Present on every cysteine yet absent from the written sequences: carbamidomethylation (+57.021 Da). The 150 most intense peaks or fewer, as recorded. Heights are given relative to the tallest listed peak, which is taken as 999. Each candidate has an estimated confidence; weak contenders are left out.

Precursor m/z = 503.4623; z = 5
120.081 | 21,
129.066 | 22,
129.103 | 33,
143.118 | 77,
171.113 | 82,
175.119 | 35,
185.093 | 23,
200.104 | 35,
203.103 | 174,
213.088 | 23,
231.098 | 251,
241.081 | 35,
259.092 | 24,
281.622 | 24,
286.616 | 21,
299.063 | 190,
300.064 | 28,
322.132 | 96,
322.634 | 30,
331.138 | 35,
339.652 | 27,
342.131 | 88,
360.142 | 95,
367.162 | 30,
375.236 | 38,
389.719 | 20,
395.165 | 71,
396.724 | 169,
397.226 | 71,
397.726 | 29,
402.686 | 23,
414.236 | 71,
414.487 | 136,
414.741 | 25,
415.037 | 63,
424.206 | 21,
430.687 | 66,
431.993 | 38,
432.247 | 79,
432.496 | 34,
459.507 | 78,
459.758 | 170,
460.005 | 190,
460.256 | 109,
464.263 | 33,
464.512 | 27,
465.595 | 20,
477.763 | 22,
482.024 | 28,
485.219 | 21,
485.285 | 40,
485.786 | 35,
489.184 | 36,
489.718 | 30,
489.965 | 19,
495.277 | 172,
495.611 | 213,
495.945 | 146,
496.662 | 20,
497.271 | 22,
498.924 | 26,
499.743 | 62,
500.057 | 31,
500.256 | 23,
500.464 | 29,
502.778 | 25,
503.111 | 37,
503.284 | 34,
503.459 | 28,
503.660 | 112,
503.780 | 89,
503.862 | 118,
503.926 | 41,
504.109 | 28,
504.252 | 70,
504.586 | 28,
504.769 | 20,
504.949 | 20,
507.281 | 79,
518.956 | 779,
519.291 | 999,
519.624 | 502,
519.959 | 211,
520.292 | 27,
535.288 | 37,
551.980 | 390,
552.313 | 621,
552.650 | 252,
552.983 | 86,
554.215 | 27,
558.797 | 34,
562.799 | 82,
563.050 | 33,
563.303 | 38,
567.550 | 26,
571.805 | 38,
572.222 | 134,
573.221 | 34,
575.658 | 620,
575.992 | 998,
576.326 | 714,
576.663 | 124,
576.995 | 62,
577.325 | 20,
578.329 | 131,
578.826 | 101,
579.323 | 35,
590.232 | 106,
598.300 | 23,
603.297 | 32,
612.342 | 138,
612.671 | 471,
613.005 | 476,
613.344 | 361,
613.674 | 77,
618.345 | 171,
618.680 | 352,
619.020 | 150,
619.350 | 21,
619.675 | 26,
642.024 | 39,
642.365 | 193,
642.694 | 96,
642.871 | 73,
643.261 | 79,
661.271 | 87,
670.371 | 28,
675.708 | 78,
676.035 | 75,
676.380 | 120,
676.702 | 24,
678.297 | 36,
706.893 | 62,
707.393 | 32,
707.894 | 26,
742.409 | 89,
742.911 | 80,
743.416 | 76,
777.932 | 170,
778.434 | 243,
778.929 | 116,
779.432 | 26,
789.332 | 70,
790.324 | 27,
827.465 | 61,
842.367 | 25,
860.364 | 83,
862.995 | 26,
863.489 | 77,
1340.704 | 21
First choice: TEEETAQAVAAEKWSHLSLTRR, probability 99%
PTMs: none
Elemental formula: C107H173N33O37
Explained intensity: 62%
Species: Homo sapiens
Precursor neutral mass: 2512.275 Da
Explained peaks: 175.119 -> y1 | 203.103 -> a2 | 213.088 -> b2-H2O | 231.098 -> b2 | 342.131 -> b3-H2O | 360.142 -> b3 | 485.285 -> y8++ | 485.786 -> y8++ M+1 | 489.184 -> b4 | 495.277 -> y12+++ | 495.611 -> y12+++ M+1 | 495.945 -> y12+++ M+2 | 500.057 -> precursor-NH3^5 | 500.256 -> precursor-NH3^5 M+1 | 503.459 -> precursor^5 | 518.956 -> y13+++ | 519.291 -> y13+++ M+1 | 519.624 -> y13+++ M+2 | 519.959 -> y13+++ M+3 | 551.980 -> y14+++ | 552.313 -> y14+++ M+1 | 552.650 -> y14+++ M+2 | 552.983 -> y14+++ M+3 | 572.222 -> b5-H2O | 573.221 -> b5-H2O M+1 | 575.658 -> y15+++ | 575.992 -> y15+++ M+1 | 576.326 -> y15+++ M+2 | 576.663 -> y15+++ M+3 | 578.329 -> y9++ | 578.826 -> y9++ M+1 | 579.323 -> y9++ M+2 | 590.232 -> b5 | 618.345 -> y16+++ | 618.680 -> y16+++ M+1 | 619.020 -> y16+++ M+2 | 619.350 -> y16+++ M+3 | 642.024 -> y17+++ | 643.261 -> b6-H2O | 661.271 -> b6 | 675.708 -> y18+++ | 706.893 -> y11++ | 707.393 -> y11++ M+1 | 707.894 -> y11++ M+2 | 742.409 -> y12++ | 742.911 -> y12++ M+1 | 743.416 -> y12++ M+2 | 777.932 -> y13++ | 778.434 -> y13++ M+1 | 778.929 -> y13++ M+2 | 779.432 -> y13++ M+3 | 789.332 -> b7 | 827.465 -> y14++ | 860.364 -> b8

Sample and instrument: In terms of species, the sample is from Homo sapiens. Protein cleavage by trypsin. Peptide fragmentation: HCD.